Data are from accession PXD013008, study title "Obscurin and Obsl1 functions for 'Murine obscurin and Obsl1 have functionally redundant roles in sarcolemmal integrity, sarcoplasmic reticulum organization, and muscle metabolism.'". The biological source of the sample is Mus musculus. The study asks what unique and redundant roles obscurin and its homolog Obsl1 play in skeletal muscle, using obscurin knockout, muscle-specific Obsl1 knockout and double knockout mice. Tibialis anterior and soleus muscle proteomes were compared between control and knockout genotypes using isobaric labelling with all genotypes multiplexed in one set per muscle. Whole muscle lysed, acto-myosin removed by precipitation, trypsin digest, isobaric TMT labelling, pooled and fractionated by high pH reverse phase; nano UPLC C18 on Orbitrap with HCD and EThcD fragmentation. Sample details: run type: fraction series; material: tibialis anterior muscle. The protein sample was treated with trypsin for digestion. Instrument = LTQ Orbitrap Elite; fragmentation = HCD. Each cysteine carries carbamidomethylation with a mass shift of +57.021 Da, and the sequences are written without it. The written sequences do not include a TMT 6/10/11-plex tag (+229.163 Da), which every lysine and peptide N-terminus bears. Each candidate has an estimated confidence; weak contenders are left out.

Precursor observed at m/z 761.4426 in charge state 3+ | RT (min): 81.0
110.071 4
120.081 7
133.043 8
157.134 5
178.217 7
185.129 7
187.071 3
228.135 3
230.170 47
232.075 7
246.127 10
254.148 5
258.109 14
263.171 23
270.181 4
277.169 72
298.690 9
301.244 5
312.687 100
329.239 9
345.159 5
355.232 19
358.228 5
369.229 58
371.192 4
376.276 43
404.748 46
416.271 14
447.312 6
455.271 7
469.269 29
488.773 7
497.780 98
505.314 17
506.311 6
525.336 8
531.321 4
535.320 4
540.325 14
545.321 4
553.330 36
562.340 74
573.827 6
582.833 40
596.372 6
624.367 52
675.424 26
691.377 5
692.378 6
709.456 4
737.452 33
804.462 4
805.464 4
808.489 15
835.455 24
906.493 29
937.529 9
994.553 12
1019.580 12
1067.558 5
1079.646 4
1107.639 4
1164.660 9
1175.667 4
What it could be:
1. VSHALAEGLGVIACIGEK [0.90]
PTMs: only the fixed ones
Chemical formula: C95[13C]8H174N24[15N]2O29S
Precursor mass error: +8.3 ppm
Intensity explained: 87%
Bonds covered: 17 of 17
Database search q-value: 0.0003
Species: Mus musculus
Interpreted peaks:
imm H: 110.07
imm C(cam): 133.04
internal AL-CO: 157.13
internal AL: 185.13
internal EG: 187.07
internal GLG: 228.14
intact tag: 230.17
internal AC: 232.08
internal AEG: 258.11
internal LGV: 270.18
b3^2: 277.17
a1: 301.24
b4^2: 312.69
b1: 329.24
internal IAC: 345.16
b5^2: 369.23
internal LAEG: 371.19
y1: 376.28
b6^2: 404.75
b2: 416.27
b7^2: 469.27
b8-H2O^2: 488.77
b8^2: 497.78
y2: 505.31
a3: 525.34
b3-H2O: 535.32
b3: 553.33
y3: 562.34
b10-H2O^2: 573.83
b10^2: 582.83
a4: 596.37
b4: 624.37
y4: 675.42
a5: 709.46
b5: 737.45
b6: 808.49
y5: 835.46
y6: 906.49
b7: 937.53
b8: 994.55
y7: 1019.58
a9: 1079.65
b9: 1107.64
b10: 1164.66
y9: 1175.67